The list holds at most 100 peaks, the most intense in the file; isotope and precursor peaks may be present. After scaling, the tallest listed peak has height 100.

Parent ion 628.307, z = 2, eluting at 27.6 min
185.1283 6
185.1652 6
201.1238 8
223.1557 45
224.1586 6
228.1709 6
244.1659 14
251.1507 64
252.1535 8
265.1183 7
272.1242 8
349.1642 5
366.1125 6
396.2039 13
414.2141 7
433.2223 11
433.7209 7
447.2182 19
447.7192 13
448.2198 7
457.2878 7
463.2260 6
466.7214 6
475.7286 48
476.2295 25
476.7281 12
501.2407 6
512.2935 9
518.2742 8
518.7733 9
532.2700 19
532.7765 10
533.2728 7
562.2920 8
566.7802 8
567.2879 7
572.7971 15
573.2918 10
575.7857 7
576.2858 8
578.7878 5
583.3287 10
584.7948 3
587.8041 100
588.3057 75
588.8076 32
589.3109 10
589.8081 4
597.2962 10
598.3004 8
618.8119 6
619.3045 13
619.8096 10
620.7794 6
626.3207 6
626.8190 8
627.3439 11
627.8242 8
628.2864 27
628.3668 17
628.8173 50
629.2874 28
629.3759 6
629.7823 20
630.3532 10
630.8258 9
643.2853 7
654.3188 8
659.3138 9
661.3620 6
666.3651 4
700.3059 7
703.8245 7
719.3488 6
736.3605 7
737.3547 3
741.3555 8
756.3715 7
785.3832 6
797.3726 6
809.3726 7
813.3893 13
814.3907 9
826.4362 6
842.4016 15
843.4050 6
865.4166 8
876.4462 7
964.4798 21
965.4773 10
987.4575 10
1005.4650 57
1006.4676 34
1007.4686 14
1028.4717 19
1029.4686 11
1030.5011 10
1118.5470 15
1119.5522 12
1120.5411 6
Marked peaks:
| m/z | ion |
|---|---|
| 201.1238 | internal LS |
| 223.1557 | a2 |
| 224.1586 | a2 isotope |
| 251.1507 | b2 |
| 252.1535 | b2 isotope |
| 265.1183 | internal YT |
| 349.1642 | internal GPHG |
| 396.2039 | b3-H2O |
| 414.2141 | b3 |
| 447.2182 | b8^2 |
| 447.7192 | b8^2 isotope |
| 448.2198 | b8^2 2nd isotope |
| 466.7214 | b9-H2O^2 |
| 475.7286 | b9^2 |
| 476.2295 | b9^2 isotope |
| 476.7281 | b9^2 2nd isotope |
| 532.2700 | b10^2 |
| 532.7765 | b10^2 isotope |
| 566.7802 | b11-H2O^2 |
| 575.7857 | b11^2 |
| 576.2858 | b11^2 isotope |
| 597.2962 | y6 |
| 598.3004 | y6 isotope |
| 619.3045 | prec-H2O^2 |
| 619.8096 | prec-H2O^2 isotope |
| 654.3188 | y7 |
| 659.3138 | b6 |
| 741.3555 | y8 |
| 756.3715 | b7 |
| 842.4016 | y9 |
| 843.4050 | y9 isotope |
| 987.4575 | y10-H2O |
| 1005.4650 | y10 |
| 1006.4676 | y10 isotope |
| 1007.4686 | y10 2nd isotope |
| 1118.5470 | y11 |
| 1119.5522 | y11 isotope |
Candidates:
1. HLYTSGPHGLSS, confident
Monoisotopic mass: 1254.5993 Da
Share of listed intensity explained: 42%
Cleavages seen: 11 of 11
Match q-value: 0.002
Protein's organism: Homo sapiens
Order not fixed by the main ion series: none

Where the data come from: Origin (species): Homo sapiens. The sample: health: colorectal cancer. The peptides come from proteins digested with trypsin. MS instrument: Q Exactive | fragmentation: HCD.